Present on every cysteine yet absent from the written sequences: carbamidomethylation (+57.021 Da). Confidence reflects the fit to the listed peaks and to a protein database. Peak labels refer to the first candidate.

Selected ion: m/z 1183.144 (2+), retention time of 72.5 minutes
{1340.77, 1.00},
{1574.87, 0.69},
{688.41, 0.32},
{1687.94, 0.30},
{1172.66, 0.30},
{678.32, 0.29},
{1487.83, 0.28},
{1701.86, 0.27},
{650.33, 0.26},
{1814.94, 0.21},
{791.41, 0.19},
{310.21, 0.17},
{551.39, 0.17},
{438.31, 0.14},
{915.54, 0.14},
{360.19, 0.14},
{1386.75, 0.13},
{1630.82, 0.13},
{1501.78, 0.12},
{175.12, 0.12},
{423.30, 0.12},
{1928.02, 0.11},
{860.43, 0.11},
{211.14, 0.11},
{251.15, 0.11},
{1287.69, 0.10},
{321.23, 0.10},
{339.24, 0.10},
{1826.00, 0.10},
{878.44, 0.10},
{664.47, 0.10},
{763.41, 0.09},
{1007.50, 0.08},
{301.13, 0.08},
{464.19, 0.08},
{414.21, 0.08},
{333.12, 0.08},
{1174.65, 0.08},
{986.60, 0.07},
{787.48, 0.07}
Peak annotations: [(175.12, "y1"), (251.15, "int(HL)"), (301.13, "int(YH)"), (360.19, "b3-H2O"), (414.21, "int(YHL)"), (464.19, "int(YYH)"), (650.33, "a5"), (678.32, "b5"), (688.41, "y6"), (763.41, "a6"), (787.48, "y7"), (791.41, "b6"), (860.43, "b7-H2O"), (878.44, "b7"), (915.54, "y8"), (1007.50, "b8-H2O"), (1340.77, "y12"), (1487.83, "y13"), (1574.87, "y14"), (1687.94, "y15")]
Call: ITYYHLSFPTNIQVPAVVFR, good, 90%
PTMs: none | Molecular formula: C114H169N27O28 | Explained intensity: 62% | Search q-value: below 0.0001 | Protein: Fibulin-1 (FBLN1, A0A6J2D2E0) | Residues: 588-607

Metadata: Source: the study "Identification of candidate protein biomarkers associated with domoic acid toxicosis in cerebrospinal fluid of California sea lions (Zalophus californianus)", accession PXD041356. The sample was prepared from Zalophus californianus. Recorded for this sample: material: cerebrospinal fluid; setting: stranded animals in rehabilitation, collected post-mortem. The proteins were cleaved with trypsin. Spectra were acquired on Orbitrap Fusion Lumos.